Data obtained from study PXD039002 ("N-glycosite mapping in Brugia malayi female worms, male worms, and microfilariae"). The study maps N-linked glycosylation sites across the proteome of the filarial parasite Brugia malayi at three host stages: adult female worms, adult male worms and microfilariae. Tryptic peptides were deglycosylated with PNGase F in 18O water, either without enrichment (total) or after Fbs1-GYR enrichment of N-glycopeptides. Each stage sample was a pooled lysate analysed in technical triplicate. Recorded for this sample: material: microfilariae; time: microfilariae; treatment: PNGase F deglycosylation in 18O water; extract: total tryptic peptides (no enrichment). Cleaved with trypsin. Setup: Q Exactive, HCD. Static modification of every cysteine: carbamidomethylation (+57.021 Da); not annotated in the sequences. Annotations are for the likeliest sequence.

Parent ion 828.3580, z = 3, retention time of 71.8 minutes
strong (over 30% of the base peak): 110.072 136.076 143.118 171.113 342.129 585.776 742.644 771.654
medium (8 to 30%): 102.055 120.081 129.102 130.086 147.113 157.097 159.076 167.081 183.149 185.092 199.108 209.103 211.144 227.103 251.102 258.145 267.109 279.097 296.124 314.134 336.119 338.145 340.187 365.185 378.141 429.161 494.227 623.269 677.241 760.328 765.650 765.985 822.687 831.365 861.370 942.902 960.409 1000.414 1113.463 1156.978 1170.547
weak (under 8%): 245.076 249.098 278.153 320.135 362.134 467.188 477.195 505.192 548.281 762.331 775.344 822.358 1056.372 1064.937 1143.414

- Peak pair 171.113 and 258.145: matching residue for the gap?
  Here the gap is 87.032, a match for serine (S) with its residue mass of 87.032.

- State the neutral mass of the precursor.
  Using (m/z − 1.00728) × 3, the mass is 2482.052 Da.

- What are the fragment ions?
  imm(E) = 102.055 | imm(H) = 110.072 | y1-H2O = 129.102 | y1-NH3 = 130.086 | imm(Y) = 136.076 | a2 = 143.118 | y1 = 147.113 | internal SP-CO = 157.097 | internal AS = 159.076 | internal SP-H2O = 167.081 | b2 = 171.113 | internal PL-CO = 183.149 | internal SP = 185.092 | internal PE-CO = 199.108 | internal AH = 209.103 | internal PL = 211.144 | internal PE = 227.103 | internal ED = 245.076 | internal HE-H2O = 249.098 | internal DY-CO = 251.102 | b3 = 258.145 | internal HE = 267.109 | y2 = 278.153 | internal DY = 279.097 | internal SPE-H2O = 296.124 | internal SPE = 314.134 | internal EAH-H2O = 320.135 | internal DYG = 336.119 | internal EAH = 338.145 | internal PLE = 340.187 | internal PED = 342.129 | y3 = 365.185 | internal SPED = 429.161 | internal EAHE = 467.188 | internal YTDP = 477.195 | y4 = 494.227 | internal PEDY = 505.192 | internal PLEAH = 548.281 | y10(2+) = 585.776 | y5 = 623.269 | internal PEDYGD = 677.241 | y19(3+) = 742.644 | y6 = 760.328 | b7 = 762.331 | y20(3+) = 771.654 | y13(2+) = 775.344 | parent-H2O(3+) = 822.358 | parent-NH3(3+) = 822.687 | y7 = 831.365 | y15(2+) = 861.370 | y16(2+) = 942.902 | y8 = 960.409 | y17(2+) = 1000.414 | y18(2+) = 1064.937 | y19(2+) = 1113.463 | y20(2+) = 1156.978 | y10 = 1170.547

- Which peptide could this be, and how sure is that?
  {"VASPEDYGDYTDPLEAHEESMK": "99%"}